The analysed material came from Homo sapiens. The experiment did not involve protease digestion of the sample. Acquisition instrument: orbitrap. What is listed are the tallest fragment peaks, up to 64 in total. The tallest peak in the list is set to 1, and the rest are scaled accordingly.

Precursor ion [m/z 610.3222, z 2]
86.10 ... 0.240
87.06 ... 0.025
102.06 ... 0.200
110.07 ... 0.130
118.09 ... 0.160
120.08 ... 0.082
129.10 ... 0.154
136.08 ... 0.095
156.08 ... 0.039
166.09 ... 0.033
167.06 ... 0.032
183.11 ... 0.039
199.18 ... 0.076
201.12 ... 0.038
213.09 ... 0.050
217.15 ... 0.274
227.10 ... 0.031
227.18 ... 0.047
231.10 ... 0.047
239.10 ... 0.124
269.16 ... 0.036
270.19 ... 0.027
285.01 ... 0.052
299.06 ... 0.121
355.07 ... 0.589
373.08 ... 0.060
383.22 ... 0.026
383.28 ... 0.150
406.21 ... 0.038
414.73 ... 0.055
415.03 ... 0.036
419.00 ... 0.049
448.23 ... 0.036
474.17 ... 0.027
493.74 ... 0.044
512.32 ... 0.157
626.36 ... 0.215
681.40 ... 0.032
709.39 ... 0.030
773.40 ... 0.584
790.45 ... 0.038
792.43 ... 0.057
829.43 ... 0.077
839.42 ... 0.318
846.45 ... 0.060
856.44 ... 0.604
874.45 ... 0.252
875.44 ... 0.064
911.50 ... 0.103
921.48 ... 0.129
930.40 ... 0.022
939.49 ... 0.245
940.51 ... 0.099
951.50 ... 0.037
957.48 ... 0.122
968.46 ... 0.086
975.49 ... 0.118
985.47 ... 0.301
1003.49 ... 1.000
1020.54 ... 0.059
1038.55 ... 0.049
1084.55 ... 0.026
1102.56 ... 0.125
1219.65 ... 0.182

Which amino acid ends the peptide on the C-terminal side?
Valine (V).

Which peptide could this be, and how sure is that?
RLLENM(ox)TEVV
P(correct): 99%

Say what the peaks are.
118.09: y1 +V | 217.15: y2 +V | 270.19: b2 +RL | 383.28: b3 +L | 512.32: b4 +E | 626.36: b5 +N | 773.40: b6 +M(ox) | 874.45: b7 +T | 1003.49: b8 +E | 1102.56: b9 +V | 856.44: b7-H2O | 939.49: b8-CH4SO | 985.47: b8-H2O | 1038.55: b9-CH4SO | 1084.55: b9-H2O | 846.45: a7 | 975.49: a8 | 199.18: internal LL-CO | 213.09: internal TE-H2O | 227.18: internal LL | 231.10: internal TE | 86.10: imm L/I | 87.06: imm N | 102.06: imm E

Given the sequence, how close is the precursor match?
That is an error of +1.7 ppm, since the calculated m/z is 610.3212.

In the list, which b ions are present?
b2, b3, b4, b5, b6, b7, b8 and b9.